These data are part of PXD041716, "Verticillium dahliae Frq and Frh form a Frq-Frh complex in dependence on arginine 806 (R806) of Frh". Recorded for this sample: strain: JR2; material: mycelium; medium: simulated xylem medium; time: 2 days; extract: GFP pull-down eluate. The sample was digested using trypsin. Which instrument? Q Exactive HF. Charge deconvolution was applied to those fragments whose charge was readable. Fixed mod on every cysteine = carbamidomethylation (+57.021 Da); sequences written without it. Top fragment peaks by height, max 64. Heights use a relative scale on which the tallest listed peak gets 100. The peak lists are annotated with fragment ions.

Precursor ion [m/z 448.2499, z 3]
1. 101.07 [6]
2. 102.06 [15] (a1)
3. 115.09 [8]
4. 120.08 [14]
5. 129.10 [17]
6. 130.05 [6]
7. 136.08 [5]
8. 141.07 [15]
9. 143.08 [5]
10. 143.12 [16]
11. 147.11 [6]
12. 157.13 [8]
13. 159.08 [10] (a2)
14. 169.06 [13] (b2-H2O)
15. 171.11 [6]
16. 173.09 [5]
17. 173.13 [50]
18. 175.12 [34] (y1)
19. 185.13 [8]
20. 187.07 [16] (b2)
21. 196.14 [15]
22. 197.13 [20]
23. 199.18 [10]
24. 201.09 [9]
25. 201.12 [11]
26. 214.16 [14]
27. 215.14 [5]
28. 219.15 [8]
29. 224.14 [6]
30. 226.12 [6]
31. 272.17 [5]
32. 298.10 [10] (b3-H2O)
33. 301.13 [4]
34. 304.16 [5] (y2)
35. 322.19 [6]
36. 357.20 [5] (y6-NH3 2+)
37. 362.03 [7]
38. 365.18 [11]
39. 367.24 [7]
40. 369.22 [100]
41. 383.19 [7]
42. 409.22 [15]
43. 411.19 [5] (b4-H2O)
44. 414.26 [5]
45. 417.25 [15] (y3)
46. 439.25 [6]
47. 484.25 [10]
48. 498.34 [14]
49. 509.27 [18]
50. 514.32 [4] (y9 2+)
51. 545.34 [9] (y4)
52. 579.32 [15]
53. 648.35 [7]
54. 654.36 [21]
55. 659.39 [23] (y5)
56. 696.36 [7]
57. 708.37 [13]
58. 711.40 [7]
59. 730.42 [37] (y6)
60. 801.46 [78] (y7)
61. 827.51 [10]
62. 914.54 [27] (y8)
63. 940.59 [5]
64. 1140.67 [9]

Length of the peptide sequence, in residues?
Number of residues: 12.

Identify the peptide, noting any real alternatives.
EGELIAANKLER
Conf.: confident, 99%

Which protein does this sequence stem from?
Formamidase (BJF96_g9015, A0AA44WEL1), residues 175 to 186 (shared; other genes: 1).

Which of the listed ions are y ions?
y1, y2, y3, y4, y5, y6, y7, y8 and y9.

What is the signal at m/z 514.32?
At m/z 514.32: y9 2+, corresponding to the last 9 residues (LIAANKLER), charge 2+.